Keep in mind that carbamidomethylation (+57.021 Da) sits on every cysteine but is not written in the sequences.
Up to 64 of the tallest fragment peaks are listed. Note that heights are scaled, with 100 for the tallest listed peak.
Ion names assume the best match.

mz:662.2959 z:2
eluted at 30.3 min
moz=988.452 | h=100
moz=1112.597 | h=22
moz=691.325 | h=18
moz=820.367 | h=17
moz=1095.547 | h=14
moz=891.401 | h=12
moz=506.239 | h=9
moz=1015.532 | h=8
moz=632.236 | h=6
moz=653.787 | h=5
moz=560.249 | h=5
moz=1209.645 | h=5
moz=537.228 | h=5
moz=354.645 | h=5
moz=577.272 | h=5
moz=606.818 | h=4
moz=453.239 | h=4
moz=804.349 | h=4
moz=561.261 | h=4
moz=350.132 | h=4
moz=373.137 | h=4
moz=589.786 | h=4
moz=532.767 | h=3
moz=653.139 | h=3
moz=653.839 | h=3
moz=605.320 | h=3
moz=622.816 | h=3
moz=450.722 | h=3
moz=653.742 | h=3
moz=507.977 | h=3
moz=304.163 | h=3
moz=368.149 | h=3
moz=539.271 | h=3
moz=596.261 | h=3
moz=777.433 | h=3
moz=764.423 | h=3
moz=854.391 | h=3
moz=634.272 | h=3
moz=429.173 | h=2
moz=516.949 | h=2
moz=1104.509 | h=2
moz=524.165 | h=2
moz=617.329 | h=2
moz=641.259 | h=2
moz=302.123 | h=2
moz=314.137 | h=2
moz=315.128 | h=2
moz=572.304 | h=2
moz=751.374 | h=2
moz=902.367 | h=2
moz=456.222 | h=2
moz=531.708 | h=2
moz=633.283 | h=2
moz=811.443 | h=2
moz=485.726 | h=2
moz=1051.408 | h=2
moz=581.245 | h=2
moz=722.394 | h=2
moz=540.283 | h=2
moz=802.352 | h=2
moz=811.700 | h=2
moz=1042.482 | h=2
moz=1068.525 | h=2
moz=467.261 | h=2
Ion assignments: y(2) +ER at 304.16; y(4) +AM at 506.24; y(5) +A at 577.27; y(6) +N at 691.33; y(7) +E at 820.37; y(8) +A at 891.40; y(9) +P at 988.45; y(10)(2+) +M at 560.25; y(7)-H2O at 802.35; y(9)-H2O(2+) at 485.73; precursor-NH3(2+) at 653.79; internal AEN at 315.13
Sequence: FGMPAENAAMER (99%)
Calculated monoisotopic mass: 1322.5747 Da | Error: +1.9 ppm | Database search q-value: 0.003 | Species: Caulobacter vibrioides | Precursor neutral mass: 1322.577 Da | Specificity: one end was not made by the enzyme | Residues whose order the peaks leave open: F1-G2, A9-M10, E11-R12

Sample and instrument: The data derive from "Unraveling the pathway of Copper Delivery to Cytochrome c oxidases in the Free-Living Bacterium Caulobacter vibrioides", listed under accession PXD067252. The material is from Caulobacter vibrioides NA1000. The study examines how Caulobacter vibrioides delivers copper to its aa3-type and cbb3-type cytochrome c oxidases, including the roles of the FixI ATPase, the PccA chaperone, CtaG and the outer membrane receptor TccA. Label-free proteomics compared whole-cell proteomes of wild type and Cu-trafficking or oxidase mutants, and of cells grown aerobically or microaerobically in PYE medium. Conditions of this sample: strain: NA1000; material: whole cells. The sample was digested using trypsin. MS instrument: timsTOF Pro.